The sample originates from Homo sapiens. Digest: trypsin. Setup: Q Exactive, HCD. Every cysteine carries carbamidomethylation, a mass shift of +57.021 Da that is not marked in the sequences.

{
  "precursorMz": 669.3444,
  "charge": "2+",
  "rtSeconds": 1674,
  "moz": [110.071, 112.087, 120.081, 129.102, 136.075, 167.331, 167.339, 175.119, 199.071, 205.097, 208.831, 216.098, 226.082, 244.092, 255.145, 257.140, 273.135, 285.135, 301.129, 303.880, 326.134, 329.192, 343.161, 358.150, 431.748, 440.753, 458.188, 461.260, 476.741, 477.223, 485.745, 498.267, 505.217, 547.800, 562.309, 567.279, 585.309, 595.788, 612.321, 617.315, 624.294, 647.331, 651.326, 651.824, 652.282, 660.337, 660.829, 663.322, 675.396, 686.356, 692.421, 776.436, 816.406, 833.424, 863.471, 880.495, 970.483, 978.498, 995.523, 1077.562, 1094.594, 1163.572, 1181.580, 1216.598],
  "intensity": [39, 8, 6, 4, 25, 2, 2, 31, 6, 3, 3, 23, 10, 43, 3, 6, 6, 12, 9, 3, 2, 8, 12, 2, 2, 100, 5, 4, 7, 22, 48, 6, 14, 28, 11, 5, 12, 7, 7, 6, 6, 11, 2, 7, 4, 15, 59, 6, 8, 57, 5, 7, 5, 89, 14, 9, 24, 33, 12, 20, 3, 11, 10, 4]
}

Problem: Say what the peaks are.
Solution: 175.119 is y1, 692.421 is y5, 880.495 is y7, 440.753 is y7²⁺, 995.523 is y8, 498.267 is y8²⁺, 1094.594 is y9, 547.800 is y9²⁺, 612.321 is y10²⁺, 244.092 is b2, 343.161 is b3, 458.188 is b4, 1163.572 is b10, 461.260 is y3-NH3, 562.309 is y4-NH3, 675.396 is y5-NH3, 776.436 is y6-NH3, 863.471 is y7-NH3, 431.748 is y7-H2O²⁺, 978.498 is y8-NH3, 1077.562 is y9-NH3, 226.082 is b2-H2O, 326.134 is b3-NH3, 216.098 is a2, 660.337 is prec-H2O²⁺, 660.829 is prec-NH3²⁺, 112.087 is imm. R-NH3, 120.081 is imm. F

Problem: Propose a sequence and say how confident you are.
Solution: NEVDSTLTFRR (very strong)

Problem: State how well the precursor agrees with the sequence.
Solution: Calculated m/z 669.3440 implies an error of +0.5 ppm.

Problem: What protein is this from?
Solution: Succinate dehydrogenase [ubiquinone] iron-sulfur subunit, mitochondrial (SDHB, P21912), residues 81 to 91.